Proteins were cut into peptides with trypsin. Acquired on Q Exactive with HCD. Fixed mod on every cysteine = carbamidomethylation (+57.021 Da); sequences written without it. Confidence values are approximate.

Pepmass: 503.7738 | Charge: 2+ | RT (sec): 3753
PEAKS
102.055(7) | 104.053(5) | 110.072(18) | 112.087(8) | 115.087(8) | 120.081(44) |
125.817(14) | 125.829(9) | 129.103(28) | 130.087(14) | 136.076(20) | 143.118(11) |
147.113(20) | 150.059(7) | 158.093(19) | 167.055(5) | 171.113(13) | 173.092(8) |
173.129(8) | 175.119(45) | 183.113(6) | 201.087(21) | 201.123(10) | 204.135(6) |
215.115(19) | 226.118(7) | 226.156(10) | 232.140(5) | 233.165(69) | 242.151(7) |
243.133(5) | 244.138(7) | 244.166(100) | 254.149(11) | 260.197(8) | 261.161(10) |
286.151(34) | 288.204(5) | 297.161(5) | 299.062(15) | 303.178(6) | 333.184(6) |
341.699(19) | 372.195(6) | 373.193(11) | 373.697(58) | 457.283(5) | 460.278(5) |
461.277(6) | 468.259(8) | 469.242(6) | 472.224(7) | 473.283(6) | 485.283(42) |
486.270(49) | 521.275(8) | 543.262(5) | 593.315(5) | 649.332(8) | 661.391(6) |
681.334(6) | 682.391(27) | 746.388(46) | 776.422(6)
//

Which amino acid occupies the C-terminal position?
Residue: lysine (K).

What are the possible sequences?
FIPQM(+15.99)VAGK - confident

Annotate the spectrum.
104.053 [immonium M], 120.081 [immonium F], 129.103 [y1-H2O], 130.087 [y1-NH3], 147.113 [y1], 204.135 [y2], 233.165 [a2], 261.161 [b2], 341.699 [y7-CH4SO^2], 373.697 [y7^2], 468.259 [b4-H2O], 469.242 [b4-NH3], 472.224 [int(PQM(+15.99)V)], 486.270 [b4], 521.275 [y5], 543.262 [int(PQM(+15.99)VA)], 649.332 [y6], 682.391 [y7-CH4SO], 746.388 [y7]

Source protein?
Long-chain specific acyl-CoA dehydrogenase, mitochondrial (RCJMB04_19o8, Q5ZJ93, Gallus gallus), residues 158 to 166; it is shared, with other genes numbering 1.